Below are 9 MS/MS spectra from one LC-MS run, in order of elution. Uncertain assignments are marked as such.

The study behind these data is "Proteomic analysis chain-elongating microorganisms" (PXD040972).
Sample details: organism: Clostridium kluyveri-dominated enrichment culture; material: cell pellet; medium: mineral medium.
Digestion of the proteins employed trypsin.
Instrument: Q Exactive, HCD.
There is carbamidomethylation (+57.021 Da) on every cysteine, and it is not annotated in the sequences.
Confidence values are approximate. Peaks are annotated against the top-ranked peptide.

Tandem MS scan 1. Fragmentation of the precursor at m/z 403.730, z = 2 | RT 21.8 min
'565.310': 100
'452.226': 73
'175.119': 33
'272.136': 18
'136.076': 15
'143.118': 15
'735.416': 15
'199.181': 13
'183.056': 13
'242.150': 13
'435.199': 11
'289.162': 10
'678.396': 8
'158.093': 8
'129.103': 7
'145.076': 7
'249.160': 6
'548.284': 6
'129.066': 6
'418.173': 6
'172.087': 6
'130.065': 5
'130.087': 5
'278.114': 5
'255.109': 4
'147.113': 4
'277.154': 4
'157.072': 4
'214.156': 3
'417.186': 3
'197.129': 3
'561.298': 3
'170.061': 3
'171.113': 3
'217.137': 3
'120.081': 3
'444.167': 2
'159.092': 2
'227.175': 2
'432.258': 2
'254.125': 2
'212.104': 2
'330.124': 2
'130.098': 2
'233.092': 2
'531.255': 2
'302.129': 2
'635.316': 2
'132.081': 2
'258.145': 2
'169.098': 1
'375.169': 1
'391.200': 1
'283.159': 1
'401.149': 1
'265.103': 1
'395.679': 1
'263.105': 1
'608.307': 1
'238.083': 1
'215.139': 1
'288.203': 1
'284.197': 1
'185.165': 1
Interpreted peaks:
175.119 → y1 +R
289.162 → y2 +N
452.226 → y3 +Y
565.310 → y4 +I
283.159 → y4(2+)
678.396 → y5 +I
735.416 → y6 +G
129.066 → b2 +AG
242.150 → b3 +I
158.093 → y1-NH3
272.136 → y2-NH3
435.199 → y3-NH3
548.284 → y4-NH3
214.156 → a3
143.118 → internal GI-CO
171.113 → internal GI
199.181 → internal II-CO
227.175 → internal II
249.160 → internal IY-CO
277.154 → internal IY
278.114 → internal YN
284.197 → internal GII
391.200 → internal IYN
136.076 → Y immonium
Peptide: AGIIYNR (good, 90%)
Share of listed intensity explained: 76%; Bonds covered: 6 of 6; Precursor neutral mass: 805.445 Da

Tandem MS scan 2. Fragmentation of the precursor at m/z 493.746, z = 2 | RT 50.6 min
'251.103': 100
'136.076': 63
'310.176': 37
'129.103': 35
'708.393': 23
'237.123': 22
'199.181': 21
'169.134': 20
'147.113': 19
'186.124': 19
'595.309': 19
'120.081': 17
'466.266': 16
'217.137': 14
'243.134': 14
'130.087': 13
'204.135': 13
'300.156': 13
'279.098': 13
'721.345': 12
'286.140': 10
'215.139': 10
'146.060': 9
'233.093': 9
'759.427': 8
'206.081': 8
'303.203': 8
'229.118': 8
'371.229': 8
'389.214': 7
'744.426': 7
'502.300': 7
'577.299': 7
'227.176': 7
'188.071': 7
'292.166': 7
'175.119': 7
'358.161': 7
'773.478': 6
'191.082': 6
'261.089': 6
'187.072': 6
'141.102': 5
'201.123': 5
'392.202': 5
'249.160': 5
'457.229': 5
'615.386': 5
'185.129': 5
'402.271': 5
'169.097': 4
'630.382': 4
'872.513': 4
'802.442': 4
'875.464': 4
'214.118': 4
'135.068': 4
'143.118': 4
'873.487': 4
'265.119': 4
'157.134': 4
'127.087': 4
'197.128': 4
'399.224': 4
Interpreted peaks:
147.113 → y1 +K
310.176 → y2 +Y
466.266 → y4 +GV
595.309 → y5 +E
708.393 → y6 +I
279.098 → b2 +DY
129.103 → y1-H2O
130.087 → y1-NH3
292.166 → y2-H2O
577.299 → y5-H2O
261.089 → b2-H2O
251.103 → a2
187.072 → internal EG
215.139 → internal IE-CO
243.134 → internal IE
286.140 → internal EGV
300.156 → internal IEG
399.224 → internal IEGV
136.076 → Y immonium
Peptide: DYIEGVYK (good, 90%)
Share of listed intensity explained: 54%; Bonds covered: 5 of 7; Precursor neutral mass: 985.477 Da

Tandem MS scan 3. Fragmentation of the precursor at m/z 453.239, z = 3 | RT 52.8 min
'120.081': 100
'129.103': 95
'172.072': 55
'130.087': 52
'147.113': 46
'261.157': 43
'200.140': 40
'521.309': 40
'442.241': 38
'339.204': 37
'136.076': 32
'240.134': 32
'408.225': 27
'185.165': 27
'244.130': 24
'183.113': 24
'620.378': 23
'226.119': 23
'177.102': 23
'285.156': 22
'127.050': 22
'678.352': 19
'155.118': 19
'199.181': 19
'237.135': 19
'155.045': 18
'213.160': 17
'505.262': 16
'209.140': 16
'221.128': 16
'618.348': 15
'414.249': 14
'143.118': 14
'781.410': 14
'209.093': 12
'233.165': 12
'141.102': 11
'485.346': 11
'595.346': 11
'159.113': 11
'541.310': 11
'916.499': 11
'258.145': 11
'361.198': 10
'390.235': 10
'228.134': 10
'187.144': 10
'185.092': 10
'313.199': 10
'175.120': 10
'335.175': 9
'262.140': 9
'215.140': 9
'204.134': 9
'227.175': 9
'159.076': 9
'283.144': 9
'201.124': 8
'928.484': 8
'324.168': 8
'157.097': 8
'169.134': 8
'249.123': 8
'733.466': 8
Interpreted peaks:
147.113 → y1 +K
262.140 → y2 +D
390.235 → y3 +K
505.262 → y4 +D
618.348 → y5 +I
781.410 → y6 +Y
928.484 → y7 +F
228.134 → b2 +NL
129.103 → y1-H2O
130.087 → y1-NH3
244.130 → y2-H2O
200.140 → a2
120.081 → F immonium
136.076 → Y immonium
Peptide: NLTTFYIDKDK (firm, 99%)
Share of listed intensity explained: 35%; Bonds covered: 8 of 10; Precursor neutral mass: 1356.695 Da

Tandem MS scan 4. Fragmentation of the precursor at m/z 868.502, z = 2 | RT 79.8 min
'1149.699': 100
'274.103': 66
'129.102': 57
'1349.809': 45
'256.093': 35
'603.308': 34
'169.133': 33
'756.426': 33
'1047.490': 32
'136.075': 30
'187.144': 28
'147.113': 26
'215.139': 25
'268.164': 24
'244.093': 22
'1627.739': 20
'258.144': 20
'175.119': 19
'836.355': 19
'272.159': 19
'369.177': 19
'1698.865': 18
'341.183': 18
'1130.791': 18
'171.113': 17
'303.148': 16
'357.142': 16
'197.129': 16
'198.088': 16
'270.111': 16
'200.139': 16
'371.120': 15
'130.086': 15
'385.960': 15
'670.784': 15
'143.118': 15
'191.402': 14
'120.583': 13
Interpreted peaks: nothing assigned
Peptide: no reliable match
Precursor neutral mass: 1734.989 Da

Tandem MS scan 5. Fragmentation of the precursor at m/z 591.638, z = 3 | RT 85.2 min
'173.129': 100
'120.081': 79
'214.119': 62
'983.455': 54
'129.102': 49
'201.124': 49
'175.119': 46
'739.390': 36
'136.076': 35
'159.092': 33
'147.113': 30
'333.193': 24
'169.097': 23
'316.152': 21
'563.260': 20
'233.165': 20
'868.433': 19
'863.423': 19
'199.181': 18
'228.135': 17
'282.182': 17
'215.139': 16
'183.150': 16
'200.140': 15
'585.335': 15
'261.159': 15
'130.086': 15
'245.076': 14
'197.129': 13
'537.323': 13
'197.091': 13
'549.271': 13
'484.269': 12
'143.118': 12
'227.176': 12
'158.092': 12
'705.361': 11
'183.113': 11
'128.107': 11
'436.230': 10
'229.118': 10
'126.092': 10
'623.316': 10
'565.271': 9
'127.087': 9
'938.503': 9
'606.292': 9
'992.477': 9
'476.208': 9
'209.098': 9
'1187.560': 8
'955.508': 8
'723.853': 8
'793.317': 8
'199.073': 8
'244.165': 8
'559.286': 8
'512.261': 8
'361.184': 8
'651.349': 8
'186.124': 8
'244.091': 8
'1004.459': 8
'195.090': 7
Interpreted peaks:
147.113 → y1 +K
333.193 → y2 +W
549.271 → y4 +SE
705.361 → y6 +GV
863.423 → y8 +SA
992.477 → y9 +E
565.271 → y10(2+) +H
723.853 → y13(2+) +LFG
214.119 → b2 +VN
129.102 → y1-H2O
130.086 → y1-NH3
316.152 → y5-NH3(2+)
197.091 → b2-NH3
186.124 → a2
228.135 → internal AGV
120.081 → F immonium
159.092 → W immonium
Peptide: VNILFGHESAGVSEWK (firm, 99%)
Share of listed intensity explained: 34%; Bonds covered: 9 of 15; Precursor neutral mass: 1771.892 Da

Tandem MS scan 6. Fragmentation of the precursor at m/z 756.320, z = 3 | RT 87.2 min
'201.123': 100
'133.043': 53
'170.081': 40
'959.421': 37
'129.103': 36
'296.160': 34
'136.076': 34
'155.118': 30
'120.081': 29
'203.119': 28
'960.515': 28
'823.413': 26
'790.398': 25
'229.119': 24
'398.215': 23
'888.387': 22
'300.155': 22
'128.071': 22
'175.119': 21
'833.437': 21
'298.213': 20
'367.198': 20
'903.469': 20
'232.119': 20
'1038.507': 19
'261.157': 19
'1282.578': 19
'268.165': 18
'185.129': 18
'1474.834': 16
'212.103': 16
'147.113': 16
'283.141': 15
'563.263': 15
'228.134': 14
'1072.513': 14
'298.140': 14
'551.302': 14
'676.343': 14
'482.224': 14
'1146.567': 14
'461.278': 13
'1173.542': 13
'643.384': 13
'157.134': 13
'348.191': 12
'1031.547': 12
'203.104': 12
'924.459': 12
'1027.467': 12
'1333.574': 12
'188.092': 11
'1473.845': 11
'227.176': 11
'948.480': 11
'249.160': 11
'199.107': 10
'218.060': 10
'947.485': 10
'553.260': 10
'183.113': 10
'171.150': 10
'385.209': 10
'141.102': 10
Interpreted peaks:
147.113 → y1 +K
261.157 → y2 +N
398.215 → y3 +H
888.387 → y7
959.421 → y8 +A
1072.513 → y9 +L
1173.542 → y10 +T
1333.574 → y11 +C
229.119 → b2 +DL
129.103 → y1-H2O
201.123 → a2
133.043 → C(cam) immonium
Peptide: DLCTGCLNCTLACMAQHNK (firm, 99%)
Share of listed intensity explained: 29%; Bonds covered: 9 of 18; Precursor neutral mass: 2265.938 Da

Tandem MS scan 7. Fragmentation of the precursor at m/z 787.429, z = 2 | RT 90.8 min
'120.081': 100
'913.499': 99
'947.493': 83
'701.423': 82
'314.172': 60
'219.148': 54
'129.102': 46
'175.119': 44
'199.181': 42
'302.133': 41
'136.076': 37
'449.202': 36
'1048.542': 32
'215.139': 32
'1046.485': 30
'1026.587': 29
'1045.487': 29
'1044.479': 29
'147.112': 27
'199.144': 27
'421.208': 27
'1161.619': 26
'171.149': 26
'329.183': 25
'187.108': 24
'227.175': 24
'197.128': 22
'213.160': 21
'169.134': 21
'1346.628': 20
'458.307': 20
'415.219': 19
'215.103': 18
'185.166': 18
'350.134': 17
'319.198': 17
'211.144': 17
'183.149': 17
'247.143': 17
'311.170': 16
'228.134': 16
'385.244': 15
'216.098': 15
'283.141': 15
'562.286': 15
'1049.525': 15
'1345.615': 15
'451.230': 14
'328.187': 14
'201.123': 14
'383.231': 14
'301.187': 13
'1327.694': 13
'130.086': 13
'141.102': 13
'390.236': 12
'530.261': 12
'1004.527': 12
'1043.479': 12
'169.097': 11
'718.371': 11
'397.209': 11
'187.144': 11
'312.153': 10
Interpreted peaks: nothing assigned
Peptide: unassigned
Precursor neutral mass: 1572.843 Da

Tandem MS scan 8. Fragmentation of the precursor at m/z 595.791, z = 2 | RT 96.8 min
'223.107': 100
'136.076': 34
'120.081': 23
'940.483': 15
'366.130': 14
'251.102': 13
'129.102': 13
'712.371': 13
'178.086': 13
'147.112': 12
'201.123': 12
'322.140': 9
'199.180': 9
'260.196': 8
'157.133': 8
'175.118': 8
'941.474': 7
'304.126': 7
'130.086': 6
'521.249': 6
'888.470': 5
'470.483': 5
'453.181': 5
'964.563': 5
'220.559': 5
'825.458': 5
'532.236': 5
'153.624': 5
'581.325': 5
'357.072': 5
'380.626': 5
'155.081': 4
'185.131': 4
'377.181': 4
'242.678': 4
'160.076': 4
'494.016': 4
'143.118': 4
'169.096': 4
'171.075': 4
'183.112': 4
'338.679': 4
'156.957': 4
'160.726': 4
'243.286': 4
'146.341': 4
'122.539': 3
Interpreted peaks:
147.112 → y1 +K
260.196 → y2 +I
712.371 → y6
825.458 → y7 +I
940.483 → y8 +D
251.102 → b2 +SY
366.130 → b3 +D
129.102 → y1-H2O
130.086 → y1-NH3
223.107 → a2
183.112 → internal IS-H2O
201.123 → internal IS
322.140 → internal SSF
453.181 → internal SSFM
120.081 → F immonium
136.076 → Y immonium
Peptide: SYDISSFMIK (good, 85%)
Share of listed intensity explained: 64%; Bonds covered: 5 of 9; Precursor neutral mass: 1189.567 Da

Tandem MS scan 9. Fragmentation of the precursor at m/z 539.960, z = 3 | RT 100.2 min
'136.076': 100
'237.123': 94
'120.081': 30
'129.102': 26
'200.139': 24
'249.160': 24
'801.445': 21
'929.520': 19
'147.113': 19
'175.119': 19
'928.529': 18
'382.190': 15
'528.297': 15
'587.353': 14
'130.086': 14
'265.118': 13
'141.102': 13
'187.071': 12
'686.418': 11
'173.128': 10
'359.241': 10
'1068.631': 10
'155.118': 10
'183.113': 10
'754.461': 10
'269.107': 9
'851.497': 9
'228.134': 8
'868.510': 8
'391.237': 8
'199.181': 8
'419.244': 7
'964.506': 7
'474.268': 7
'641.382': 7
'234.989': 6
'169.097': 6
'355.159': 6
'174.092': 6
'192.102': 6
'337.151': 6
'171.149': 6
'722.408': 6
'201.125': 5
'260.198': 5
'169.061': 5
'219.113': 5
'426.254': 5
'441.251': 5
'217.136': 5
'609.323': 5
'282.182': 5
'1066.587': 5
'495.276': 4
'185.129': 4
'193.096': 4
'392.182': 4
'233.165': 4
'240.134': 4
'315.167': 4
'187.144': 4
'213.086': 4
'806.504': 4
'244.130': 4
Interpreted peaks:
147.113 → y1 +K
260.198 → y2 +I
391.237 → y3 +M
528.297 → y4 +H
641.382 → y5 +I
754.461 → y6 +L
868.510 → y7 +N
1068.631 → y9 +SL
265.118 → b2 +TY
129.102 → y1-H2O
130.086 → y1-NH3
237.123 → a2
244.130 → internal GVS
315.167 → internal SLN
382.190 → internal IHM
495.276 → internal LIHM
136.076 → Y immonium
Peptide: TYEGVSLNLIHMIK (firm, 99%)
Share of listed intensity explained: 46%; Bonds covered: 9 of 13; Precursor neutral mass: 1616.858 Da